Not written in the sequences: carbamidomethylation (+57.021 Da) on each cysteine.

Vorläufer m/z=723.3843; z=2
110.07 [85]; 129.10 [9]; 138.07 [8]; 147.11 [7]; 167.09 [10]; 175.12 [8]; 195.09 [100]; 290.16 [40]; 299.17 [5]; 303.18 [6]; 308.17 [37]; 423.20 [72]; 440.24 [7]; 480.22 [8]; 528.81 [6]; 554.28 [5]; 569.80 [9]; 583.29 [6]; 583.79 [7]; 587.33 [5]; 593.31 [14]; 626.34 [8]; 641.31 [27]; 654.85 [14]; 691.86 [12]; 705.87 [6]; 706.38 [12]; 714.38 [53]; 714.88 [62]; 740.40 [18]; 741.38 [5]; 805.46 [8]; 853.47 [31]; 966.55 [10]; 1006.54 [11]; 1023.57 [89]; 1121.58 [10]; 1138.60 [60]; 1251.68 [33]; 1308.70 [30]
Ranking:
1) HGLN[Deamidated]GILVSNHGAR - 99%
Formula: C61H100N22O19; Calculated monoisotopic mass: 1444.7535 Da; Mass error: +0.4 ppm; Bonds covered: 12 of 13; Source protein: 2-Hydroxyacid oxidase 1 (HAO1, Q9UJM8); Protein positions: 250-263; Taxon: Homo sapiens; Residues whose order the peaks leave open: G12-A13
Peaks accounted for:
110.07 [85] (immonium H); 129.10 [9] (unassigned); 138.07 [8] (unassigned); 147.11 [7] (unassigned); 167.09 [10] (a2); 175.12 [8] (y1); 195.09 [100] (b2); 290.16 [40] (b3-H2O); 299.17 [5] (unassigned); 303.18 [6] (y3); 308.17 [37] (b3); 423.20 [72] (b4); 440.24 [7] (y4); 480.22 [8] (b5); 528.81 [6] (unassigned); 554.28 [5] (y5); 569.80 [9] (y11++); 583.29 [6] (unassigned); 583.79 [7] (unassigned); 587.33 [5] (unassigned); 593.31 [14] (b6); 626.34 [8] (y12++); 641.31 [27] (y6); 654.85 [14] (y13++); 691.86 [12] (unassigned); 705.87 [6] (unassigned); 706.38 [12] (b7); 714.38 [53] (precursor-H2O++); 714.88 [62] (precursor-NH3++); 740.40 [18] (unassigned); 741.38 [5] (unassigned); 805.46 [8] (b8); 853.47 [31] (y8); 966.55 [10] (y9); 1006.54 [11] (b10); 1023.57 [89] (y10); 1121.58 [10] (y11-NH3); 1138.60 [60] (y11); 1251.68 [33] (y12); 1308.70 [30] (y13)

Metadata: Taxonomy: Homo sapiens. The sample: method: Q Exactive, LC-MS/MS. Digestion of the proteins employed trypsin. Fragmentation by HCD.